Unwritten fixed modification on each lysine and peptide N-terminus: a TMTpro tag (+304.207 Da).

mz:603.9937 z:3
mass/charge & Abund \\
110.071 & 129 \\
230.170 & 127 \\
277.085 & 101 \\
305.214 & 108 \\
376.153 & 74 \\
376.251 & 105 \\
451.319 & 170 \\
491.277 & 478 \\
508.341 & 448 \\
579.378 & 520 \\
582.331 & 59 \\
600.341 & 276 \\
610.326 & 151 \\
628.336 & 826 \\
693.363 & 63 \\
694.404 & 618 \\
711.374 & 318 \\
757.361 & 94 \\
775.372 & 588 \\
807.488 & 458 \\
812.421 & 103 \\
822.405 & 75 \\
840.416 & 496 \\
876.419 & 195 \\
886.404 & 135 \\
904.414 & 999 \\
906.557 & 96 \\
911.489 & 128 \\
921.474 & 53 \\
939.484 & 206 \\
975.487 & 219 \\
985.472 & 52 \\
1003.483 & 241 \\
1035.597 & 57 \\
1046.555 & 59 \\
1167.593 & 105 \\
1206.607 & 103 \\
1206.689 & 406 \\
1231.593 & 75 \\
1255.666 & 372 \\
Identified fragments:
110.071,imm. H
277.085,internal M[Oxidation]E
305.214,tag ion
376.153,internal M[Oxidation]EV
376.251,b1
451.319,y1
491.277,b2
508.341,y2
579.378,y3
600.341,a3
610.326,b3-H2O
628.336,b3
694.404,y4
711.374,b4-CH4SO
757.361,b4-H2O
775.372,b4
807.488,y5
840.416,b5-CH4SO
876.419,a5
886.404,b5-H2O
904.414,b5
906.557,y6
939.484,b6-CH4SO
975.487,a6
985.472,b6-H2O
1003.483,b6
1035.597,y7
1167.593,b8-CH4SO
1231.593,b8
Candidates: {"AN[Deamidated]HM[Oxidation]EVLDAGK": "high"}
Mods: deamidation on N2 and oxidation on M4; Elemental formula: C65[13C]14H130N16[15N]4O25S; Calculated monoisotopic mass: 1808.9588 Da; Matched intensity: 84%; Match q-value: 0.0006; Measured neutral mass: 1808.959 Da; Residues the ladder does not order: none

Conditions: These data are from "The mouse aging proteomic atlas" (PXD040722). In terms of species, the sample is from Mus musculus. Proteins were cut into peptides with trypsin. Instrument used: Orbitrap Fusion Lumos.